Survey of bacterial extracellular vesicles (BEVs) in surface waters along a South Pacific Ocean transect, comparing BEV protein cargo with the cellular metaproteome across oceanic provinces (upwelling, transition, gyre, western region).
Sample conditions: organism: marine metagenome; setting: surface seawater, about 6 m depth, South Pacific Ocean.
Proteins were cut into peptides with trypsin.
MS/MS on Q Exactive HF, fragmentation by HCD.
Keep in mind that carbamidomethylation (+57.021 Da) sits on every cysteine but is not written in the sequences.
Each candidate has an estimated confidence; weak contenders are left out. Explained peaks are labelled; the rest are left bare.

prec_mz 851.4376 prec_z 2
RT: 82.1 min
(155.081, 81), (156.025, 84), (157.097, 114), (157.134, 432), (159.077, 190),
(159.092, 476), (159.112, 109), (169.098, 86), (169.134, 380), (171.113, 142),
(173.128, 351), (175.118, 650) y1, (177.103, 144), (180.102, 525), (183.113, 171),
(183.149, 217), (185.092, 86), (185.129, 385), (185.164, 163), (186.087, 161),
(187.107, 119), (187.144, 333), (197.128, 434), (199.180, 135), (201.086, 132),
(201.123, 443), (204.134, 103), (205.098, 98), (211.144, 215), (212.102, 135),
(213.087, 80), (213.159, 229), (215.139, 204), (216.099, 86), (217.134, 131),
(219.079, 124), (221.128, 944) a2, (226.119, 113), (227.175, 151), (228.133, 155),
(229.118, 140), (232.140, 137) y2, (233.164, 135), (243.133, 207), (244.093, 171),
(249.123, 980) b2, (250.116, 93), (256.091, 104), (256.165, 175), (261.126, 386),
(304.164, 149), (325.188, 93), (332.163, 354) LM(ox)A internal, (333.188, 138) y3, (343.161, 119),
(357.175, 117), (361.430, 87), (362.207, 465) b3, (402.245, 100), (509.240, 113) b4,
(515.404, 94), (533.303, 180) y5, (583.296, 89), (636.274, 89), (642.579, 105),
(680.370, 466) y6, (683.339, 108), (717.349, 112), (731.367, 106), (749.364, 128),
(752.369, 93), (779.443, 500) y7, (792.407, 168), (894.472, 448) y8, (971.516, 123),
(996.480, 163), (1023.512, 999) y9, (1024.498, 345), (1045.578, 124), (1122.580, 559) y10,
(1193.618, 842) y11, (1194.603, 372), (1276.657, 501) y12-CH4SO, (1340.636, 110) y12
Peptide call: TFLM(ox)AVEDVFSITGR 0.90
PTMs: oxidation on M4; Calculated mass: 1700.8444 Da; Explained intensity: 41%; Bonds covered: 12 of 14; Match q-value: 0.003; Measured neutral mass: 1700.861 Da; Stretches of unproven order: T1-F2, S11-I12